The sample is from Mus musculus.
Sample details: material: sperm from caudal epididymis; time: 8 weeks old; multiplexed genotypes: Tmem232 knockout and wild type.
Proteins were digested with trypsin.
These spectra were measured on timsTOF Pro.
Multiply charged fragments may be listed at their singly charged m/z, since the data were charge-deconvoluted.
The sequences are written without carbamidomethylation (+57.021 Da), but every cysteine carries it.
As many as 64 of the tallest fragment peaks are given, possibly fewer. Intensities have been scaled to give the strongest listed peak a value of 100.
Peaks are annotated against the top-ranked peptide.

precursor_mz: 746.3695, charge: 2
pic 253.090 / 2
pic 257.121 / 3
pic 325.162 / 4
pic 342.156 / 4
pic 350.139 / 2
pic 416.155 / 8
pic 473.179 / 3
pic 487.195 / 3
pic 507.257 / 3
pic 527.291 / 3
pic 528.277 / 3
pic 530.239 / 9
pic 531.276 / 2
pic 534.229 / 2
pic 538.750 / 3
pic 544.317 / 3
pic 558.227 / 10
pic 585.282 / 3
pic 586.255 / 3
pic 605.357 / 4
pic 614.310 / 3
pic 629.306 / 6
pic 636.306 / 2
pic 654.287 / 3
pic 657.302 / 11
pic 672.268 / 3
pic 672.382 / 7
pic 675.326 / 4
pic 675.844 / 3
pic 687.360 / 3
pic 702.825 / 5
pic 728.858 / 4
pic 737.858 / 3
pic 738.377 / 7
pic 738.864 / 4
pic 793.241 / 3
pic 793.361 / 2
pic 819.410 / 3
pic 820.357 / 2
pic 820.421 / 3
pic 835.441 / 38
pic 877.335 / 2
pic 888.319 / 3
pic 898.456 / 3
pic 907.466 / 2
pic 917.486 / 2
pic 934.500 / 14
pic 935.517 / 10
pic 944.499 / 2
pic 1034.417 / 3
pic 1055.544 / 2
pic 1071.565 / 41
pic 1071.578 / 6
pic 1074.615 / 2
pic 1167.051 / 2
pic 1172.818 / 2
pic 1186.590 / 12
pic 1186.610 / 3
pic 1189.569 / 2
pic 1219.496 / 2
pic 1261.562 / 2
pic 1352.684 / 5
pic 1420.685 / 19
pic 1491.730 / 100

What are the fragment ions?
- y4, 544.317
- y5, 672.382
- y6, 835.441
- y7, 934.500
- y8, 1071.565
- y9, 1186.590
- y10^2+, 675.326
- y11, 1420.685
- b5, 558.227
- b6, 657.302
- b7, 820.357
- b9^2+, 538.750
- b10, 1189.569
- y4-NH3, 527.291
- y7-NH3, 917.486
- y9-NH3^2+, 585.282
- b9-NH3^2+, 530.239
- precursor-NH3^2+, 737.858
- precursor, 1491.730
- internal DH, 253.090
- internal QQ, 257.121
- internal YDH, 416.155
- internal AYDH, 487.195

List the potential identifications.
AAYDHVYQQLQR
Chance of being right: 99%
Alternatives: -